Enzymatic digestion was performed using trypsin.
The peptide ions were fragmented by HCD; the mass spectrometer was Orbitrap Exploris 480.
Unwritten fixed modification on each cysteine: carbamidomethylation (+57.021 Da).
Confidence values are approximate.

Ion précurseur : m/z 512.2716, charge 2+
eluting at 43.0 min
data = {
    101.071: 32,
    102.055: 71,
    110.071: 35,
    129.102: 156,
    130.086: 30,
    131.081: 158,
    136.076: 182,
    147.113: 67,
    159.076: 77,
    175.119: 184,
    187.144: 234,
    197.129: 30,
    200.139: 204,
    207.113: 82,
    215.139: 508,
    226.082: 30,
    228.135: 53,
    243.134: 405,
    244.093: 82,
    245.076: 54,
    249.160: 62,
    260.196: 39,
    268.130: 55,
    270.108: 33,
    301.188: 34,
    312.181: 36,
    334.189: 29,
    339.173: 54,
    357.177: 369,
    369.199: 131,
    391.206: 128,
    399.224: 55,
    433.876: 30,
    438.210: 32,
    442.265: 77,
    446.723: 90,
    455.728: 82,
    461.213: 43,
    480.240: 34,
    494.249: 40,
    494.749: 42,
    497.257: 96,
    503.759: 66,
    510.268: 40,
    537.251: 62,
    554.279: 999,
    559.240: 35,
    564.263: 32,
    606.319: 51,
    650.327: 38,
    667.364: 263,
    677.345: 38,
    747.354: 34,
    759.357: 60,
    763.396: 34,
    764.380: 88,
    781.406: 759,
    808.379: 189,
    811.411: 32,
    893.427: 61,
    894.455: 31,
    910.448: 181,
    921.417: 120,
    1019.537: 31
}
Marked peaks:
| m/z | ion |
|---|---|
| 175.119 | y1 +R |
| 312.181 | y2 +H |
| 369.199 | y3 +G |
| 497.257 | y4 +Q |
| 554.279 | y5 +G |
| 667.364 | y6 +I |
| 334.189 | y6++ |
| 781.406 | y7 +N |
| 391.206 | y7++ |
| 910.448 | y8 +E |
| 455.728 | y8++ |
| 243.134 | b2 +LE |
| 357.177 | b3 +N |
| 537.251 | y5-NH3 |
| 764.380 | y7-NH3 |
| 893.427 | y8-NH3 |
| 446.723 | y8-H2O++ |
| 215.139 | a2 |
| 503.759 | p-NH3++ |
| 200.139 | int(NI-CO) |
| 226.082 | int(EN-H2O) |
| 228.135 | int(NI) |
| 244.093 | int(EN) |
| 101.071 | Q immonium |
| 102.055 | E immonium |
| 110.071 | H immonium |
Possible peptides:
  LENIGQGHR, 99%
Mods: none; Formula: C42H70N16O14; Calculated monoisotopic mass: 1022.5257 Da; Intensity explained: 67%; Cleavages seen: 8 of 8; Protein match: Glycine dehydrogenase (decarboxylating) (gcvP, A0A6N2SGA2); Residues: 583-591; Measured neutral mass: 1022.529 Da; Specificity: one end was not made by the enzyme